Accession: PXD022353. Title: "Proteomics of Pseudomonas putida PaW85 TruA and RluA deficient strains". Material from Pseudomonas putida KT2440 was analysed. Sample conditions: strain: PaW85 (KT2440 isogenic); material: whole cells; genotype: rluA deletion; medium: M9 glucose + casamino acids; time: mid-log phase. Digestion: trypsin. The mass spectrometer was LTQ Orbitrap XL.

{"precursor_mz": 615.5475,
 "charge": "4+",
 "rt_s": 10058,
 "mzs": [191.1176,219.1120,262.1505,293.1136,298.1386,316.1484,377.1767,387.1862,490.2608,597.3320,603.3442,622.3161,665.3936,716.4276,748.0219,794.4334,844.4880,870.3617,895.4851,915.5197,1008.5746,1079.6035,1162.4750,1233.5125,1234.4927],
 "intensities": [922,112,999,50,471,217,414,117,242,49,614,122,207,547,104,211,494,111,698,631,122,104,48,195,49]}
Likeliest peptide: AFEERYEYYEALTEYNKIK
Certainty: 0.90
Molecular formula: C114H163N25O36 | Theoretical neutral mass: 2458.1693 Da | Share of listed intensity explained: 33% | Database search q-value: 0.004 | Protein match: Ribonucleoside-diphosphate reductase (nrdA, Q88NM8) | Protein positions: 519-537 | Taxon: Pseudomonas putida | Stretches of unproven order: A1-F2, E3-E10, Y15-K19
Peak assignments: 191.1176: a2, 895.4851: y7, 794.4334: y6, 665.3936: y5, 1233.5125: b9-18, 1008.5746: y8, 219.1120: b2, 1079.6035: y9, 1234.4927: b9-17